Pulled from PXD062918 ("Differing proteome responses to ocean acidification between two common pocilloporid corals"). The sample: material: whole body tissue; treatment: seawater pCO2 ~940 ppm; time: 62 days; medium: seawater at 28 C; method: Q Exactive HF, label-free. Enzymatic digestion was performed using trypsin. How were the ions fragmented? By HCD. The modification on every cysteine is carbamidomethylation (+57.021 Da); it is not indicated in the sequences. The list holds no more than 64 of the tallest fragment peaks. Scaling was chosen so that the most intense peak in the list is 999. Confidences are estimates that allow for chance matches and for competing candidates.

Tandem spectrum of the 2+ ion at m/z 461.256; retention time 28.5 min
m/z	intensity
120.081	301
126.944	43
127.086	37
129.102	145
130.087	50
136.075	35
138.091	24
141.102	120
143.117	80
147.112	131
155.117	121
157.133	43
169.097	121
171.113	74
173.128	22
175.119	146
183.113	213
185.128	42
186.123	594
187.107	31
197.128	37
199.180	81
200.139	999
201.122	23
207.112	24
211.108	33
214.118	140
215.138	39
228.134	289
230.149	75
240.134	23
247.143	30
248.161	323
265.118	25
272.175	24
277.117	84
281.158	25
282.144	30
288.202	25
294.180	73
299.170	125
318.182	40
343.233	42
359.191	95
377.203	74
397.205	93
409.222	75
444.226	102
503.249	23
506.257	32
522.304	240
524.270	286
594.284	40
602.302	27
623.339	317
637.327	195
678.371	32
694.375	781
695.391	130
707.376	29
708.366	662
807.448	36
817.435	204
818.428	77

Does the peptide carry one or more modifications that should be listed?
The answer is no.

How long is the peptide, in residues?
A total of 8 residues.

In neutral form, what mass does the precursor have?
Subtract 1.00728 from the m/z and multiply the result by 2: 920.497 Da.

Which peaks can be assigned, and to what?
120.08 immonium F
129.10 y1-H2O
130.09 y1-NH3
143.12 int(AV-CO)
147.11 y1
157.13 int(LA-CO)
171.11 int(AV)
185.13 int(LA)
200.14 a2
211.11 b2-NH3
228.13 b2
230.15 y2-H2O
247.14 int(VF)
248.16 y2
277.12 int(FE)
281.16 b3-H2O
282.14 b3-NH3
299.17 b3
318.18 int(AVF)
359.19 y3-H2O
377.20 y3
506.26 y4-H2O
524.27 y4
623.34 y5
694.38 y6

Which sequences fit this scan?
NLAVFETK
Probability: 99%

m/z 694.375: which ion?
m/z 694.375 is assigned as y6, that is, the last 6 residues (AVFETK), charge 1+.